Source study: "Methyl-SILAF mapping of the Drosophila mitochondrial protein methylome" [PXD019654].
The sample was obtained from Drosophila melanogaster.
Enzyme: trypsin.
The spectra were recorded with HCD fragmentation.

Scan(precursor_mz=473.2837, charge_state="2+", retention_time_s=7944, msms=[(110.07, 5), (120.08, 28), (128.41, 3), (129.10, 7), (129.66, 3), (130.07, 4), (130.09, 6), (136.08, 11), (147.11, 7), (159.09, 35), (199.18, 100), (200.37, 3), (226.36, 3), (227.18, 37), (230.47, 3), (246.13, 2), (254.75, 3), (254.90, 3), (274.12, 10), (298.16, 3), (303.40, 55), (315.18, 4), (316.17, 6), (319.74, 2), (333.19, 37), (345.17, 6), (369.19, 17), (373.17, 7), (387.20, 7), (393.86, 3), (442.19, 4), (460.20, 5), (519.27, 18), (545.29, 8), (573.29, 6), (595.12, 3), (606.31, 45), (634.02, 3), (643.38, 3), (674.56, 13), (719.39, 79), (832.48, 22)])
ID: LLISWWK
Posterior probability: 99%
Next best: none
Mods: none
Elemental formula: C49H72N10O9
Monoisotopic mass: 944.5484 Da
Error: +4.7 ppm
Share of listed intensity explained: 75%
Bonds covered: 6 of 6
From protein: GM01519p (Pld3, Q9VIF2)
Protein positions: 375-381
Neutral mass: 944.553 Da
Order taken from the database: none
Fragment assignments:
129.10: y(1)-H2O
130.09: y(1)-NH3
147.11: y(1)
159.09: immonium W
199.18: a(2)
227.18: b(2)
246.13: int. SW-CO
274.12: int. SW
315.18: y(2)-H2O
316.17: y(2)-NH3
333.19: y(2)
345.17: int. WW-CO
369.19: int. ISW-H2O
373.17: int. WW
387.20: int. ISW
442.19: int. SWW-H2O
460.20: int. SWW
519.27: y(3)
573.29: int. ISWW
606.31: y(4)
719.39: y(5)
832.48: y(6)